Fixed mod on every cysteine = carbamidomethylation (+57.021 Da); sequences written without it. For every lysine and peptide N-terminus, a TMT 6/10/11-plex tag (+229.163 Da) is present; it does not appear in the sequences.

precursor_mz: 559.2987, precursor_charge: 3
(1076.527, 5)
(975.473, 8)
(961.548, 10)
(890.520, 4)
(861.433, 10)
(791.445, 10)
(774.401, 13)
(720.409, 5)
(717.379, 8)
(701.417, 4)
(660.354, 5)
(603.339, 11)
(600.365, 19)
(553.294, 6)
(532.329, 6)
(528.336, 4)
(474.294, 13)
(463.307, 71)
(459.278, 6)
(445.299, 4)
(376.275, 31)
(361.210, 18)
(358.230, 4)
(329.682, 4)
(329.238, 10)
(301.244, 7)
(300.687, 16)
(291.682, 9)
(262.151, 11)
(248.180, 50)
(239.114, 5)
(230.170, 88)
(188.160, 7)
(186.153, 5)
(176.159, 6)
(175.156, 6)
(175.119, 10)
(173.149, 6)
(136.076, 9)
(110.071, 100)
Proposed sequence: MIEGGGSNTHSK
Match probability: 99%
Monoisotopic mass: 1674.8765 Da
Share of listed intensity explained: 71%
Backbone bonds with an ion: 11 of 11
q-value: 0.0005
Protein: Uroporphyrinogen decarboxylase (UROD, A0A669CQX0)
Measured neutral mass: 1674.874 Da
Fragment matches: 110.07 (Imm-H) | 230.17 (cleaved tag) | 239.11 (internal-TH) | 291.68 (y3-18^2+) | 300.69 (y3^2+) | 361.21 (b1) | 376.28 (y1) | 445.30 (y2-18) | 463.31 (y2) | 474.29 (b2) | 553.29 (prec-18^3+) | 600.37 (y3) | 603.34 (b3) | 660.35 (b4) | 701.42 (y4) | 717.38 (b5) | 774.40 (b6) | 861.43 (b7) | 975.47 (b8) | 1076.53 (b9)

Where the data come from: In terms of species, the sample is from Oreochromis niloticus niloticus. Tissue lysis in urea/SDS, reduction, alkylation, trypsin digestion, TMT labelling, pooling, high-pH reversed-phase fractionation, then nanoLC C18 with Q Exactive MS/MS (m/z 350-1300). Sample details: fraction: 10. The digestion used trypsin. MS2 spectra: HCD, acquired on Q Exactive.